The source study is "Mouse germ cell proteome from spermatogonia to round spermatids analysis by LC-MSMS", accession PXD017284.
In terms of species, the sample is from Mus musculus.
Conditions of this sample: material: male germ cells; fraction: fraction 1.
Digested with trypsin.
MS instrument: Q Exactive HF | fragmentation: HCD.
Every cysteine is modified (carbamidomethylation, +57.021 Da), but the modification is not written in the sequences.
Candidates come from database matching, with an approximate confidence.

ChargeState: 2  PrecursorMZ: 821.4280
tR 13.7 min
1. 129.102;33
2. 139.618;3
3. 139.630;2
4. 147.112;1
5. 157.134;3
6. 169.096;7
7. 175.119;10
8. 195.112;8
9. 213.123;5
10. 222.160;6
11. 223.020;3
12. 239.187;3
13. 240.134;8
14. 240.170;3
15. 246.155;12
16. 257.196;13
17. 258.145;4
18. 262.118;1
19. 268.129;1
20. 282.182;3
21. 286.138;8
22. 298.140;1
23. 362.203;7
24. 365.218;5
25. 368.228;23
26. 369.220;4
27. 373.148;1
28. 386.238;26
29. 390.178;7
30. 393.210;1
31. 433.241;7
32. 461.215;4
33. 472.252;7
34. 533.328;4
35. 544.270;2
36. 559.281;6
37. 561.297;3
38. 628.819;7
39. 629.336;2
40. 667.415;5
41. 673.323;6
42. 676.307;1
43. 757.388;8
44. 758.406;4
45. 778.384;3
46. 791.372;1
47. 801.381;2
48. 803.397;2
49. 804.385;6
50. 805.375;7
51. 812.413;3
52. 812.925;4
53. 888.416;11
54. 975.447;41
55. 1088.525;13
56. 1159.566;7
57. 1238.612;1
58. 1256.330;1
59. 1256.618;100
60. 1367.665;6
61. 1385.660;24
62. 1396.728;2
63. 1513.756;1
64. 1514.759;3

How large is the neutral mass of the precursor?
Take the m/z, subtract 1.00728, multiply what remains by 2, and you get 1640.841 Da.

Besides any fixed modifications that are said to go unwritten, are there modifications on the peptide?
No, none to report.

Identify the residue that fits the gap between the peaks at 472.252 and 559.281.
The peaks are 87.029 apart, matching serine (S) with residue mass 87.032.

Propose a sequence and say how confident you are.
KKEPAISSQNSPEAR
Est. probability: 0.99

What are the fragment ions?
- internal PA, 169.096
- y1, 175.119
- b2-H2O, 239.187
- internal KE-H2O, 240.134
- b2-NH3, 240.170
- y2, 246.155
- b2, 257.196
- internal KE, 258.145
- internal PAI, 282.182
- internal EPA, 298.140
- b3-H2O, 368.228
- b3, 386.238
- y4, 472.252
- y5, 559.281
- y12++, 628.819
- b6, 667.415
- y6, 673.323
- y14++, 757.388
- y7, 801.381
- y8, 888.416
- y9, 975.447
- y10, 1088.525
- y11, 1159.566
- y12-H2O, 1238.612
- y12, 1256.618
- y13, 1385.660
- y14, 1513.756

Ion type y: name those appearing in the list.
y1, y2, y4, y5, y6, y7, y8, y9, y10, y11, y12, y13 and y14.

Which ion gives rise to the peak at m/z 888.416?
That peak, m/z 888.416, is y8: the last 8 residues (SQNSPEAR), charge 1+.